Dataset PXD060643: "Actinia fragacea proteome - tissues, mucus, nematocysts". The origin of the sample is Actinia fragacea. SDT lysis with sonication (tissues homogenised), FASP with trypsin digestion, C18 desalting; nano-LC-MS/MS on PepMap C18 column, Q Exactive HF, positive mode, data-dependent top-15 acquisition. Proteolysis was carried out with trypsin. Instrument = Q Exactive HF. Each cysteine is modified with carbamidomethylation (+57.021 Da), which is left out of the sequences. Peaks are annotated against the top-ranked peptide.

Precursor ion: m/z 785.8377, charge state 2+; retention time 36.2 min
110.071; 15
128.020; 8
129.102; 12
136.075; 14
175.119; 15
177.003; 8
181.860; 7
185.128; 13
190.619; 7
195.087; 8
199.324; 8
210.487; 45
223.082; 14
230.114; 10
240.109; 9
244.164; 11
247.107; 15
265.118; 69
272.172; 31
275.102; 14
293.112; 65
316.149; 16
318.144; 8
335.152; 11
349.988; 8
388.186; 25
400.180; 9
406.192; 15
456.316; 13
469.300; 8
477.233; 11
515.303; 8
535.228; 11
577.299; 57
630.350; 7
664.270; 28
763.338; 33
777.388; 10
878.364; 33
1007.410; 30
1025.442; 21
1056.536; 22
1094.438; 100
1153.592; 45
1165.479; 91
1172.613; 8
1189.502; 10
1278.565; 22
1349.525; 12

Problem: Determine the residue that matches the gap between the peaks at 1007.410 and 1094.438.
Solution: The spacing comes out at 87.028. That corresponds to serine (S), residue mass 87.032.

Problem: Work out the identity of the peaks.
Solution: y1 +R 175.119; y2 +C 335.152; y4 +EA 535.228; y5 +E 664.270; y6 +V 763.338; y7 +D 878.364; y8 +E 1007.410; y9 +S 1094.438; y11 +LA 1278.565; b2 +EY 293.112; b3 +L 406.192; b4 +A 477.233; b10 1165.479; b2-H2O 275.102; b3-H2O 388.186; a2 265.118; int. LA 185.128; immonium Y 136.075

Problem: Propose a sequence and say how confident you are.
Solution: EYLASEDVEEACR
Confidence in the match: firm